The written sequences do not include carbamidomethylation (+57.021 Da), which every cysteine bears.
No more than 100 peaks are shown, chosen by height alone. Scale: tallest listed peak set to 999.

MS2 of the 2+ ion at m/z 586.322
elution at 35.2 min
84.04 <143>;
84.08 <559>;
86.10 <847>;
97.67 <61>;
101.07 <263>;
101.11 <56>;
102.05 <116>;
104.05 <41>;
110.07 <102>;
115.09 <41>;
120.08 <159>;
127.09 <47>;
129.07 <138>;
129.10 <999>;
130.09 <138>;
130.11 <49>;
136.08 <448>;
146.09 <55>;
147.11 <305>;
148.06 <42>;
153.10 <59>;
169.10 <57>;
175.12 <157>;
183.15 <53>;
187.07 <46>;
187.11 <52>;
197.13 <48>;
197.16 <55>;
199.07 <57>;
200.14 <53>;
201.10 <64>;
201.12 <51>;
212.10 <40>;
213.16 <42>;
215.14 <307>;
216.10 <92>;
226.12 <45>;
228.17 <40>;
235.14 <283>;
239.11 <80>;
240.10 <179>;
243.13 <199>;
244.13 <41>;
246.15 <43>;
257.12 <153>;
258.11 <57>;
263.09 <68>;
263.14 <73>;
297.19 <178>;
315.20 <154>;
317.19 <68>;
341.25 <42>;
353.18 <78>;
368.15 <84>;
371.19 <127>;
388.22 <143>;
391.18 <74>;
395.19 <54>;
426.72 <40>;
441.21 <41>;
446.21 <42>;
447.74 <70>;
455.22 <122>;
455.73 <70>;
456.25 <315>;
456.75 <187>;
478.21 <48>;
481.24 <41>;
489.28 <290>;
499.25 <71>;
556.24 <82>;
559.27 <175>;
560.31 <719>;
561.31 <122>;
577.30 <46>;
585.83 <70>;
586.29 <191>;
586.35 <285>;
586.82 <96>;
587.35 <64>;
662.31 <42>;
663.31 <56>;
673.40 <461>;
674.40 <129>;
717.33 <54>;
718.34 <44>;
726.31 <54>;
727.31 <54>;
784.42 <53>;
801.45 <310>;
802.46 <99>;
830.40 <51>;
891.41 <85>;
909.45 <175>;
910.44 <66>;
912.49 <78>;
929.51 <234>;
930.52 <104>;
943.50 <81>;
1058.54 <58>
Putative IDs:
#1 IEQQIATAAAR: high, 90%
Modified residues: none
Molecular formula: C49H86N16O17
Bonds covered: 10 of 10
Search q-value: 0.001
Measured neutral mass: 1170.629 Da
Stretches of unproven order: none
Labelled peaks: 86.10 (L/I immonium); 560.31 (y6+); 673.40 (y7+); 456.25 (y9-H2O++); 801.45 (y8+); 215.14 (a2+); 489.28 (y5+); 101.07 (Q immonium); 929.51 (y9+); 243.13 (b2+); 456.75 (y9-H2O++ isotope); 175.12 (y1+); 84.04 (E-H2O immonium); 388.22 (y4+); 674.40 (y7+ isotope); 371.19 (b3+); 561.31 (y6+ isotope); 102.05 (E immonium); 930.52 (y9+ isotope); 802.46 (y8+ isotope); 912.49 (y9-NH3+); 353.18 (b3-H2O+); 499.25 (b4+); 317.19 (y3+); 1058.54 (y10+); 784.42 (b7+); 246.15 (y2+); 481.24 (b4-H2O+)

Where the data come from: Palaeoproteomic analysis of dental calculus from premodern commoners buried in an urban cemetery, used to identify dietary proteins and assess the accessibility of food items. Calculus from each individual was extracted separately, and EDTA and pellet fractions were analysed by LC-MS/MS alongside bone collagen stable isotope analysis. Conditions of this sample: organism: Homo sapiens; material: dental calculus (archaeological). Proteins were proteolysed with trypsin. Recorded with HCD fragmentation (instrument: Q Exactive Plus).